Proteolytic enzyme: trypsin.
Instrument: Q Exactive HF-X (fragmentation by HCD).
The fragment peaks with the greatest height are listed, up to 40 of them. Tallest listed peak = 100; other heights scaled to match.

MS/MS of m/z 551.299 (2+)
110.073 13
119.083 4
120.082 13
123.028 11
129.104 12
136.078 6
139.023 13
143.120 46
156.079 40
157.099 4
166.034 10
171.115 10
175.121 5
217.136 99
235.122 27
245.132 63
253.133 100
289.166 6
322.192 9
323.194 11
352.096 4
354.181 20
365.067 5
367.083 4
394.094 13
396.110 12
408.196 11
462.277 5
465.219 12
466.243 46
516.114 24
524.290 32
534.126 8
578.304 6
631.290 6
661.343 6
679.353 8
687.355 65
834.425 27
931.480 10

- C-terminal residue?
  H, that is, histidine.

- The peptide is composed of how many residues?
  A total of 10 residues.

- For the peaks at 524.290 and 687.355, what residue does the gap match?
  Subtraction gives 163.065, which matches the residue mass of tyrosine (Y) (163.063).

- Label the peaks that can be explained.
  156.079 y1+
253.133 y2+
354.181 y3+
524.290 y5+
687.355 y6+
834.425 y7+
931.480 y8+
466.243 y8++
171.115 b2+
578.304 b5+
235.122 y2-H2O+
143.120 a2+
217.136 internal-PF-CO
245.132 internal-PF
408.196 internal-PFY
465.219 internal-PFYG
679.353 internal-PFYGIT
110.073 immonium H
120.082 immonium F
136.078 immonium Y

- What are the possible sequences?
  GIPFYGITPH (prob. 0.99)

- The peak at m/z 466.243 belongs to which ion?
  The peak at m/z 466.243 comes from y8++, that is, the last 8 residues (PFYGITPH), charge 2+.

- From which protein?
  ABC transporter ATP-binding protein (RAK27_10390, A0AAW9K749, Carnobacterium maltaromaticum), residues 281 to 290.

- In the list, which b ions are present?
  b2 and b5.